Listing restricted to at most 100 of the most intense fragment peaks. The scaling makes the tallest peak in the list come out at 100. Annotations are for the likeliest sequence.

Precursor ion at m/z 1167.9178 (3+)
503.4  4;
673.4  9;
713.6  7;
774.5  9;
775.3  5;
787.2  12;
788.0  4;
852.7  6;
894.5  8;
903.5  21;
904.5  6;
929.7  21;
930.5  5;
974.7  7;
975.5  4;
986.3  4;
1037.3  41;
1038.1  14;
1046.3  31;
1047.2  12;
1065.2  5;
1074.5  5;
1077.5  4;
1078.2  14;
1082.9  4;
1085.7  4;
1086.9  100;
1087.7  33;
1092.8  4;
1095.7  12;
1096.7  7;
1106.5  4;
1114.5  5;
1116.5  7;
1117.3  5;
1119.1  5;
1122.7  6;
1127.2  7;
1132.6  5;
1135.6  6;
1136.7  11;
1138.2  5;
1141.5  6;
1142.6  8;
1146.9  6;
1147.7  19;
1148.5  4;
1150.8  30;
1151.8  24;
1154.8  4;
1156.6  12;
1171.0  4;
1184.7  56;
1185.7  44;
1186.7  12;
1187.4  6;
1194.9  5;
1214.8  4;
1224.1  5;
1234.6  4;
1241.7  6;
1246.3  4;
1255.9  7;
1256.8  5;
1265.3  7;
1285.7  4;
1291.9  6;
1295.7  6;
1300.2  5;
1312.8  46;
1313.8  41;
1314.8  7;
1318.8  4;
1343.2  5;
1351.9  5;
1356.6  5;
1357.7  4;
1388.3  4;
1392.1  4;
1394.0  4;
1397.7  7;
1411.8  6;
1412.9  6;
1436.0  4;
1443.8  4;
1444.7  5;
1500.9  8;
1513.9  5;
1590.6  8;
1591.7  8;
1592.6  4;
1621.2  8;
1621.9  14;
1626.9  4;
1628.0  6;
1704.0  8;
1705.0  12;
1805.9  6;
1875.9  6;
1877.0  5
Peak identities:
  503.4 y4
  673.4 y6
  774.5 y7
  903.5 y8
  974.7 y9
  1184.7 y11
  1312.8 y12
  1411.8 y13
  1626.9 y15
  1241.7 b9
  1356.6 b10
  1590.6 b12
  1875.9 b15
  1046.3 b17²⁺
  1095.7 b18²⁺
  1300.2 b22²⁺
  1621.2 b28²⁺
  1295.7 y12-NH3
  929.7 b15-H2O²⁺
  1037.3 b17-H2O²⁺
  1086.9 b18-H2O²⁺
  1150.8 b19-H2O²⁺
  775.3 y7 isotope
  904.5 y8 isotope
  975.5 y9 isotope
  1185.7 y11 isotope
  1313.8 y12 isotope
  1357.7 b10 isotope
  1412.9 y13 isotope
  1591.7 b12 isotope
  1877.0 b15 isotope
Peptide matches: {"(tmt)-YLM(ox)GNNSSEDSFLTANTVQPLAETGLQLSR": 0.99}
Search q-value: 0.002 | Organism: Rattus norvegicus | Observed mass: 3500.732 Da | Stretches of unproven order: Y1-E9, S11-F12, L13-A15, N16-T17, P20-L21, G25-L26, Q27-L28, S29-R30

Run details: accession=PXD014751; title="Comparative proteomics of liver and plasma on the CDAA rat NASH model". In terms of species, the sample is from Rattus norvegicus. The sample: strain: Han Wistar (RjHan:WI); time: 12 weeks on diet; diet: CDAA and CSAA animals mixed in one TMT plex. Cleaved with trypsin. MS/MS on Orbitrap Fusion Lumos, fragmentation by CID. MS2 resolution: low (0.5 m/z tolerance).